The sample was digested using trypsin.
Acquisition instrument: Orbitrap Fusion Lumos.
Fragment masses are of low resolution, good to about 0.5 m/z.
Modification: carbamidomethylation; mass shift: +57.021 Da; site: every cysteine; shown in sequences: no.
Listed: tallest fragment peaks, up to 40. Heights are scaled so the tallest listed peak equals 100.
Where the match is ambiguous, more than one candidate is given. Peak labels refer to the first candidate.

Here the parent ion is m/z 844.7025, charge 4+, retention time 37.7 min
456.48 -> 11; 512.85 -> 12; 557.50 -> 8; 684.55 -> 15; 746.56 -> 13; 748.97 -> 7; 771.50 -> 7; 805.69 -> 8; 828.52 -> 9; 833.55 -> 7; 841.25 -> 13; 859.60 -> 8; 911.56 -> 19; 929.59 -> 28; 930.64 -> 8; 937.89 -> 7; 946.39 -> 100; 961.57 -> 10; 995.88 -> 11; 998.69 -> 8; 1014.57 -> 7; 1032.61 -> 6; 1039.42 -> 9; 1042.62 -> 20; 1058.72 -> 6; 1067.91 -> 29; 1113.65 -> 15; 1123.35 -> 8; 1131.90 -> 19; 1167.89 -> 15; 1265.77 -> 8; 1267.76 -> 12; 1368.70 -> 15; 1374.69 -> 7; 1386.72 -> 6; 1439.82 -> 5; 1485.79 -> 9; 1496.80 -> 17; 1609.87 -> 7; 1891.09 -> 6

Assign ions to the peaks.
456.48 = b(4) or b(9)-H2O++, 512.85 = b(10)-H2O++, 557.50 = b(11)++, 684.55 = b(6), 746.56 = y(8), 748.97 = y(16)++, 771.50 = b(7), 805.69 = y(17)++, 828.52 = b(8), 841.25 = y(18)++, 859.60 = y(9), 911.56 = b(9)-H2O, 929.59 = b(9), 930.64 = y(10), 946.39 = y(20)++, 995.88 = y(21)++, 1014.57 = a(10), 1039.42 = y(22)++, 1042.62 = b(10), 1058.72 = y(23)-H2O++, 1067.91 = y(23)++, 1113.65 = b(11), 1167.89 = y(25)++, 1265.77 = y(27)-H2O++, 1267.76 = y(13), 1368.70 = b(14)-H2O, 1386.72 = b(14), 1439.82 = y(15), 1485.79 = b(15), 1496.80 = y(16), 1609.87 = y(17), 1891.09 = y(20)

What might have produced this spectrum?
RLADEVSGTLAEGSVPLALGGDHSIAIGSLVGSAR (99%)